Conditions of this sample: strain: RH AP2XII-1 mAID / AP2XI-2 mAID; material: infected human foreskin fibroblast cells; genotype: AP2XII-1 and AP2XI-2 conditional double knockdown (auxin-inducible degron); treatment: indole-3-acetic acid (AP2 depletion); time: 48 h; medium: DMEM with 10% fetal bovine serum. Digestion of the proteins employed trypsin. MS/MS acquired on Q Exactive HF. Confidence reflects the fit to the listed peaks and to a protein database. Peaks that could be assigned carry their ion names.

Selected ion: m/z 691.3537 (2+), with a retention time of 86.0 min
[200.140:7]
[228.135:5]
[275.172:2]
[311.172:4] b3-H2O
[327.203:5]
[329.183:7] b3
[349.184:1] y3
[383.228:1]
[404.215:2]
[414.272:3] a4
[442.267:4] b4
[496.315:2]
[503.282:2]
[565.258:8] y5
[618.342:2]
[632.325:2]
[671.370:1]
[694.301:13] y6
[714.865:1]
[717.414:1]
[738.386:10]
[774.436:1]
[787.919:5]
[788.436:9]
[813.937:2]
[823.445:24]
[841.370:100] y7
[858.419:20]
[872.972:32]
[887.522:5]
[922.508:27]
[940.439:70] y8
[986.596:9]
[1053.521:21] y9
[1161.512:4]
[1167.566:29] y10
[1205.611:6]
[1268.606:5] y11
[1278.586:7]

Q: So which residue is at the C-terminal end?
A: Arginine, symbol R.

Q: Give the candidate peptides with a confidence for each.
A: LTNLVFESESSR
Confidence: confident, 99%
Apparently also in the isolation window: NIVVAVGGRPHIPEEVEGAK, charge 3, m/z 691.05; its peaks: b2 at 228.135, y3 at 275.172, b3 at 327.203, y4 at 404.215, y5 at 503.282, y6 at 632.325, y8 at 858.419, y11 at 1205.611